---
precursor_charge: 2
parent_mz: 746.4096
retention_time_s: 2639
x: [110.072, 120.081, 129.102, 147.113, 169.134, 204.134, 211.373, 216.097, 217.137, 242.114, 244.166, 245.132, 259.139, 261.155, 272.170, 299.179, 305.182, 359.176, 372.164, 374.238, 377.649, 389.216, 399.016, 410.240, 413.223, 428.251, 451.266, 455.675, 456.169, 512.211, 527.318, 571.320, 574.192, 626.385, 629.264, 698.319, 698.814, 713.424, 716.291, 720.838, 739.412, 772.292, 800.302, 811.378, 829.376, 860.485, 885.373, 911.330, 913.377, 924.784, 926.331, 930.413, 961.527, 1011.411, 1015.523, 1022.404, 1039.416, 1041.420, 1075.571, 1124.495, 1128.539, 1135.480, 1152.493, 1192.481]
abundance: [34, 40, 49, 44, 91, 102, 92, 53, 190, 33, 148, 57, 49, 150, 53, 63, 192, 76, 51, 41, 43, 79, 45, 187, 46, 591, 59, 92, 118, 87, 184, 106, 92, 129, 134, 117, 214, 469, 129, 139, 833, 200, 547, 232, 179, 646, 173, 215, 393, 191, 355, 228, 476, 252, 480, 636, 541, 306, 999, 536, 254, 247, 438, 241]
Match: RIM(+15.99)NTFSVVPSPK
Probability: 90%
Modified residues: oxidation on M3; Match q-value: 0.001; Specificity: one end was not made by the enzyme; Order not shown by the fragments: R1-M3, P10-S11
Assigned peaks: [(1075.571, "y10"), (860.485, "y8"), (428.251, "y4"), (961.527, "y9"), (713.424, "y7"), (305.182, "y6-NH3++"), (410.240, "y4-H2O"), (527.318, "y5"), (244.166, "y2"), (626.385, "y6"), (129.102, "y1-H2O"), (147.113, "y1"), (120.081, "imm F")]

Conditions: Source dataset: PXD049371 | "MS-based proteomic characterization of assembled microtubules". This one is from Bos taurus. Sample conditions: material: purified brain tubulin; treatment: none (purified tubulin). The peptides result from digestion with trypsin. Mass spectrometer: Q Exactive HF.